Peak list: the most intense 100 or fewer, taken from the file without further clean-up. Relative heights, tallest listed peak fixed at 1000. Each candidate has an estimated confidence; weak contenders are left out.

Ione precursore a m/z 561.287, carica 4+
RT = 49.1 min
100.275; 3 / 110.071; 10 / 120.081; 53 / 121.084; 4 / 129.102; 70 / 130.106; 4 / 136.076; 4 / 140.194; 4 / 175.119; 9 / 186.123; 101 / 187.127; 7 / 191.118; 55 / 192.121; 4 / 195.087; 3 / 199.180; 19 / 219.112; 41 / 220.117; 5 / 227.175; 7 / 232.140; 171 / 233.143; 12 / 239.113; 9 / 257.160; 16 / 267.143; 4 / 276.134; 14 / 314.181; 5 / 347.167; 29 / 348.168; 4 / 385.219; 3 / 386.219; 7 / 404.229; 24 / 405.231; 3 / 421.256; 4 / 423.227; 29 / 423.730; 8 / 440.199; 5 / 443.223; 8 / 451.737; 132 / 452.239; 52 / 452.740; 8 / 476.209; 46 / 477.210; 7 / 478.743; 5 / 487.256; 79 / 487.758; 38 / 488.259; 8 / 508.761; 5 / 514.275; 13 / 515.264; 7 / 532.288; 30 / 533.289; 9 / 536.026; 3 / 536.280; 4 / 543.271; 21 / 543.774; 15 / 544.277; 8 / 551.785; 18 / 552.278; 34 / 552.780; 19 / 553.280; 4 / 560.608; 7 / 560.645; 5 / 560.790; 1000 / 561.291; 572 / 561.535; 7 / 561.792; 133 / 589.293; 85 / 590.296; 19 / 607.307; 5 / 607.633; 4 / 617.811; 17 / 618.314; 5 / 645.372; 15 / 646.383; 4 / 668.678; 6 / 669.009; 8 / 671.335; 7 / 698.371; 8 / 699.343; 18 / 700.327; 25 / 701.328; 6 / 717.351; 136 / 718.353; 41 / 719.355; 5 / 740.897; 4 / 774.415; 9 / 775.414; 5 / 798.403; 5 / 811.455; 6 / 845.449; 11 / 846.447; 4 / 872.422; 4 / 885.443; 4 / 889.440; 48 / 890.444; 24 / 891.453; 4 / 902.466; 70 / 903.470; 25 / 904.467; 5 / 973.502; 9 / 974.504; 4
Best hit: THAISHDAGYHQLISHWLR
Match confidence: 0.90
Also possible: -
Modifications: none
Matched intensity: 3%
Backbone bonds with an ion: 9 of 18
Neutral mass: 2241.119 Da
Ions assigned: b4 (423.23), immonium H (110.07), y1 (175.12), b2 (239.11), y17+++ isotope (669.01), y5 (698.37), y17+++ (668.68), y6 (811.46), b12+++ (440.20), y15+++ (607.31), y13++ (798.40), immonium Y (136.08), y18++++ isotope (536.28), y12++ (740.90), y18++++ (536.03)

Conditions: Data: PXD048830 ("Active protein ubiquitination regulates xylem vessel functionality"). Origin (species): Arabidopsis thaliana. Sample details: material: seedling; treatment: dexamethasone (DEX); dose: 10 uM; time: 6 h; medium: Murashige and Skoog medium; extract: ubiquitin remnant (K-ε-GG) peptide immunoprecipitation. Enzyme used for proteolysis: trypsin. Instrument: Q Exactive Plus (fragmentation by HCD).